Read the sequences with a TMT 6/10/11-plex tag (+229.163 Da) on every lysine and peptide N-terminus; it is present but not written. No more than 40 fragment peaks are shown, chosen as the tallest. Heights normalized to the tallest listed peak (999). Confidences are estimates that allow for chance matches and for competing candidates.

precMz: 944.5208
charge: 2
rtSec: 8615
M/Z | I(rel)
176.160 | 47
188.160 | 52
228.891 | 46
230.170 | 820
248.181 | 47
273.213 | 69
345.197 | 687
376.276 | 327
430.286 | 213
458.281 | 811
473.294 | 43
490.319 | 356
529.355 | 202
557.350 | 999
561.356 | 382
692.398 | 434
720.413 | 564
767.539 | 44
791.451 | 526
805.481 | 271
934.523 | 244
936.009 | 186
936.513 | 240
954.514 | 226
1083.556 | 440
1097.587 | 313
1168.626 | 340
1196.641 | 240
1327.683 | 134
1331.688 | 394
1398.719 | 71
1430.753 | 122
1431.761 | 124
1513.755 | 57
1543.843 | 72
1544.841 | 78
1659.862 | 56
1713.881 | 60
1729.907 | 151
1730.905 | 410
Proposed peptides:
  DLVYAYEIMANK (confidence 99%)
Modifications: only the fixed ones
Precursor mass error: +2.8 ppm
Backbone bonds with an ion: 11 of 11
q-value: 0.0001
Measured neutral mass: 1887.027 Da
Order taken from the database: none
Matched peaks: 376.276 [y1] | 490.319 [y2] | 561.356 [y3] | 692.398 [y4] | 805.481 [y5] | 934.523 [y6] | 1097.587 [y7] | 1168.626 [y8] | 1331.688 [y9] | 1430.753 [y10] | 1543.843 [y11] | 345.197 [b1] | 458.281 [b2] | 557.350 [b3] | 720.413 [b4] | 791.451 [b5] | 954.514 [b6] | 1083.556 [b7] | 1196.641 [b8] | 1327.683 [b9] | 1398.719 [b10] | 473.294 [y2-NH3] | 430.286 [a2] | 529.355 [a3] | 936.009 [p-NH3^2] | 230.170 [cleaved tag] | 936.513 [p-NH3^2 M+1] | 1431.761 [y10 M+1] | 1544.841 [y11 M+1]

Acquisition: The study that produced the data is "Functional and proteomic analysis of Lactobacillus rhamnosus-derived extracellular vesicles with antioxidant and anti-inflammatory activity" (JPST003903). The sample analysed here came from Lacticaseibacillus rhamnosus. The sample: strain: BS-Pro-8 (KCTC 15876BP); material: bacterial vesicles (extracellular vesicles and cell-derived vesicles, pooled); method: TMT 6-plex, nano-LC C18, Orbitrap Exploris 480; tmt channels: extracellular vesicles and cell-derived vesicles. The enzyme used for digestion was trypsin. Fragmented using HCD.